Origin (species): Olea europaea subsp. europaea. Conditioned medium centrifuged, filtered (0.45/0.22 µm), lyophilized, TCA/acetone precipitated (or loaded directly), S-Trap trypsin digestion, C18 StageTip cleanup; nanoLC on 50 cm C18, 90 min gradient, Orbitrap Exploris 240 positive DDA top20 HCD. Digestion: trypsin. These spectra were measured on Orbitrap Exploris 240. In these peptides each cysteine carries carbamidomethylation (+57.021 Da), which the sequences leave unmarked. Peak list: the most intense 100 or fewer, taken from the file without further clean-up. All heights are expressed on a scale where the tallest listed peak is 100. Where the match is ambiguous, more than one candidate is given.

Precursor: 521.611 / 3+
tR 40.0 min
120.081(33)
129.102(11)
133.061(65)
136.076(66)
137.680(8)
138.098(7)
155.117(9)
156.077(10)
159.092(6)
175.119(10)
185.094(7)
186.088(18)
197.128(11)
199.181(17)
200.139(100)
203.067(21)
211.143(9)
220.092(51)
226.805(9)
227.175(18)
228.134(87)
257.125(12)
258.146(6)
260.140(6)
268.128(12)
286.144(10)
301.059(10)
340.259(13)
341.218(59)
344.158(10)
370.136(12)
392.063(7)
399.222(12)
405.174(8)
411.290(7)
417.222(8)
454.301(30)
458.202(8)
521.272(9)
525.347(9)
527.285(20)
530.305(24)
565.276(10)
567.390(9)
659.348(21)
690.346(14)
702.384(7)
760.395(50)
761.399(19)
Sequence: PSTLQYLTEINQR
Estimated confidence: 99%
Monoisotopic mass: 1561.8100 Da
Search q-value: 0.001
Neutral mass: 1561.811 Da
Matched peaks: 136.076 = immonium Y; 175.119 = y1; 185.094 = b2; 258.146 = a3; 268.128 = b3-18; 286.144 = b3; 399.222 = b4; 417.222 = y3; 527.285 = b5; 530.305 = y4; 659.348 = y5; 690.346 = b6; 760.395 = y6; 761.399 = y6 iso1